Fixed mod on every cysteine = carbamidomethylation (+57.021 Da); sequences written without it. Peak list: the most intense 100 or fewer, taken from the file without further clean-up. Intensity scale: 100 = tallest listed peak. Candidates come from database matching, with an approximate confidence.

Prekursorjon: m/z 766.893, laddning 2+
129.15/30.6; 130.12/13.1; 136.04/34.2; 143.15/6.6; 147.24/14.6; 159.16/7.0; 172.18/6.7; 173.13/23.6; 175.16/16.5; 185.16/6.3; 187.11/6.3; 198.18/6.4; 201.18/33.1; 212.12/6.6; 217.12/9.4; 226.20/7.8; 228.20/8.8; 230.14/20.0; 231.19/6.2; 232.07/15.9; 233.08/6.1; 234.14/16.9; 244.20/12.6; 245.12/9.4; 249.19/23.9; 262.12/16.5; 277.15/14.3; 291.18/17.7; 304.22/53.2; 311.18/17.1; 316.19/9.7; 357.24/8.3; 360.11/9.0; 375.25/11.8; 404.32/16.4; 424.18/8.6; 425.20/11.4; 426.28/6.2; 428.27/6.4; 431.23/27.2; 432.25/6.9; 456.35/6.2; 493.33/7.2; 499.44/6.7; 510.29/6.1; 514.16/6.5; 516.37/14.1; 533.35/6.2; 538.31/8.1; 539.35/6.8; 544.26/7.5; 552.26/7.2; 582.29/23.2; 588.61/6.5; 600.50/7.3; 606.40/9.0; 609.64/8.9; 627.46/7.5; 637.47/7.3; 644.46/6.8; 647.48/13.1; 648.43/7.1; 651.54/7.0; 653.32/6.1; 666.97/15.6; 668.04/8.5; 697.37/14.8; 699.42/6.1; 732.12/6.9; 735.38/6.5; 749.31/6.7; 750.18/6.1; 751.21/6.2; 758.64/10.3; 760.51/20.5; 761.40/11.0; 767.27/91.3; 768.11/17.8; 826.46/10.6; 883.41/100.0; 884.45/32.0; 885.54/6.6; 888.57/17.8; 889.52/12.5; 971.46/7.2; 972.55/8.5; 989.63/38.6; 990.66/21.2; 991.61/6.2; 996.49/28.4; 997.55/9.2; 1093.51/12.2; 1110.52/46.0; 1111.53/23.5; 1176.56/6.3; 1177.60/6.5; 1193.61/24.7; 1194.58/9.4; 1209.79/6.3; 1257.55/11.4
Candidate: AEDDITKLNELGSK
Est. probability: 0.99
Modified residues: none
Chemical formula: C64H109N17O26
Matched intensity: 28%
Bond coverage: 12 of 13
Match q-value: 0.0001
Source protein: Angiotensin-converting enzyme (A0A913XTC7)
Measured neutral mass: 1531.771 Da
Residues the ladder does not order: A1-E2
Annotated peaks: 129.15 y1-H2O, 147.24 y1, 173.13 a2, 201.18 b2, 234.14 y2, 291.18 y3, 316.19 b3, 404.32 y4, 431.23 b4, 432.25 b4+i, 516.37 y5-NH3 or a5, 533.35 y5, 544.26 b5, 609.64 y11^2, 627.46 b6-H2O, 647.48 y6, 648.43 y6+i, 666.97 y12^2, 760.51 y7, 761.40 y7+i, 888.57 y8, 889.52 y8+i, 972.55 y9-NH3 or a9, 989.63 y9, 990.66 y9+i

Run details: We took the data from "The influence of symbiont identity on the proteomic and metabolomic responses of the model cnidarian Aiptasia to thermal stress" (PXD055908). Species: Exaiptasia diaphana. Host fraction separated from symbionts by centrifugation, freeze-dried; proteins from metabolite-extraction pellet by filter-aided prep (SDC, reduction, alkylation, trypsin), C18 desalting; nanoLC C18 gradient, Orbitrap Fusion Lumos DDA top-20 HCD, ion-trap MS2. Experimental condition: material: host tissue fraction (symbionts removed). Proteins were cut into peptides with trypsin. MS instrument: Orbitrap Fusion Lumos | fragmentation: HCD. Fragment m/z values are accurate only to about 0.5.